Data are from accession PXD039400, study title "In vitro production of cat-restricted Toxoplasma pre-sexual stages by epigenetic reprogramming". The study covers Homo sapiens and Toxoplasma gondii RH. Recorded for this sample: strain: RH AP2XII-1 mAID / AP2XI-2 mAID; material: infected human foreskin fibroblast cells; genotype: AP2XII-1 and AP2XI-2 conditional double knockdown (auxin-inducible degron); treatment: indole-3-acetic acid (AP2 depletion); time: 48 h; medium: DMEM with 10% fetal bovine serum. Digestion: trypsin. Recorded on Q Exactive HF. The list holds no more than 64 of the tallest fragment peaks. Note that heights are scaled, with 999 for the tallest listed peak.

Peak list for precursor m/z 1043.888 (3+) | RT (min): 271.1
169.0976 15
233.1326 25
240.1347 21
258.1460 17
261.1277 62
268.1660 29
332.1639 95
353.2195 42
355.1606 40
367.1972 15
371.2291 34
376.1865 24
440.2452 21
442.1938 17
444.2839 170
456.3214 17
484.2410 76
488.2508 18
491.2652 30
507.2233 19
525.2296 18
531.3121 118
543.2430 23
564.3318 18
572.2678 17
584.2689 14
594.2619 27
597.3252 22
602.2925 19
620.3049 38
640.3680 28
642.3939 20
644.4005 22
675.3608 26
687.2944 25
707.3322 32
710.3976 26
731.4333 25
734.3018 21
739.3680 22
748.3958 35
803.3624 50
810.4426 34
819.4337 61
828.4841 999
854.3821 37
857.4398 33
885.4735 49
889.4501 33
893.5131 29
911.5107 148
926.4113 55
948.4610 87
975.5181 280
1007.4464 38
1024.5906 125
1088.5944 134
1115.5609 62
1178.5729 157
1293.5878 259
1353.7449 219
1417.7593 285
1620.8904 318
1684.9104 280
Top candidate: GLSLISASSSPAADSTPAVTDLLM(ox)PSLSPSLK
Certainty: 90%
Modifications: oxidation on M24; Molecular formula: C135H229N33O49S; Theoretical neutral mass: 3128.6163 Da; Bonds covered: 12 of 31; Taxon: Toxoplasma gondii; Observed mass: 3128.642 Da
Peak annotations: 169.10 is internal PA, 240.13 is b3-H2O, 258.15 is b3, 268.17 is internal PAV, 353.22 is b4-H2O, 355.16 is internal PAAD, 371.23 is b4, 442.19 is internal PAADS, 444.28 is y4, 484.24 is internal PAVTD, 531.31 is y5, 543.24 is internal PAADST, 597.33 is internal PAVTDL, 642.39 is b7, 644.40 is y6, 731.43 is y7, 828.48 is y8, 885.47 is b10-H2O, 975.52 is y9, 1088.59 is y10, 1417.76 is y13, 1684.91 is y16
Probable co-eluting peptide: M(ox)LALFDLIDTNQDNTIDTEEAKEWSAK, charge 3, m/z 1043.17; its peaks: 261.13 is b2, 332.16 is b3, 491.27 is y4, 620.30 is y5, 748.40 is y6, 819.43 is y7, 1178.57 is y10